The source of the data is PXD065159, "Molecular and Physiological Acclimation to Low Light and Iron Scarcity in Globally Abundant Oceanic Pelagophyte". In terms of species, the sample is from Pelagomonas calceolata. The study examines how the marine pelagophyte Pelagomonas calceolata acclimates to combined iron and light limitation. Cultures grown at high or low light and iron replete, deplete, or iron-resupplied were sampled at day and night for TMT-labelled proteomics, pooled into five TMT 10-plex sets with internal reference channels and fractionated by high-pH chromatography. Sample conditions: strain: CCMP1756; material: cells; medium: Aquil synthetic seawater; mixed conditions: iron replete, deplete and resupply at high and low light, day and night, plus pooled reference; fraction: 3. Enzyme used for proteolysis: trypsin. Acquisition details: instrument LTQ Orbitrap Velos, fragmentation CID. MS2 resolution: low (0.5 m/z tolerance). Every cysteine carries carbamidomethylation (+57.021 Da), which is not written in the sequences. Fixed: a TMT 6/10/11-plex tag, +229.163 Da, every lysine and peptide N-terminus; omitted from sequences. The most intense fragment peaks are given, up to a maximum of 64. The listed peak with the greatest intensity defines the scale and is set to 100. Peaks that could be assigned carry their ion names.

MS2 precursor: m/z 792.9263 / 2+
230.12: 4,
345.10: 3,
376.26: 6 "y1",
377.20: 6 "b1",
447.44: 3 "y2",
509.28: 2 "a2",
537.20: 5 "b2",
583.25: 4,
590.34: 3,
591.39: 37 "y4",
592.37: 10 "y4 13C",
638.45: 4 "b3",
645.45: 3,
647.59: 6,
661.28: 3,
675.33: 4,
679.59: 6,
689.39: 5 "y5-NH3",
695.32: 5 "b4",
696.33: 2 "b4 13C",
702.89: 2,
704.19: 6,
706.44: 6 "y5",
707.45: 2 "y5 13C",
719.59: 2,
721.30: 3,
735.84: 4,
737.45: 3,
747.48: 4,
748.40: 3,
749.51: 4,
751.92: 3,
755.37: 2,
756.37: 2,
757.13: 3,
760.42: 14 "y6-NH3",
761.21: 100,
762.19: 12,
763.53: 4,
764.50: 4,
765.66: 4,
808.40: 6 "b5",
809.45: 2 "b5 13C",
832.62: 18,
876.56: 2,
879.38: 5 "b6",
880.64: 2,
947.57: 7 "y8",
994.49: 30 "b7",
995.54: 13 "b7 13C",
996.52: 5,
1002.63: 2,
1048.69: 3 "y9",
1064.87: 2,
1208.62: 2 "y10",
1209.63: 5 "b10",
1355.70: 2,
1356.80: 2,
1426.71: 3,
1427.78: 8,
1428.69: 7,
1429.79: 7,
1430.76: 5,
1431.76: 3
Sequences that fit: {"FCTGLADGSAK": "99%"}
Modifications: only the fixed ones; Formula: C63[13C]8H115N15[15N]2O21S; Theoretical neutral mass: 1583.8383 Da; Share of listed intensity explained: 41%; Backbone bonds with an ion: 9 of 10; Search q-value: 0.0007; Observed mass: 1583.838 Da; Residues whose order the peaks leave open: G8-S9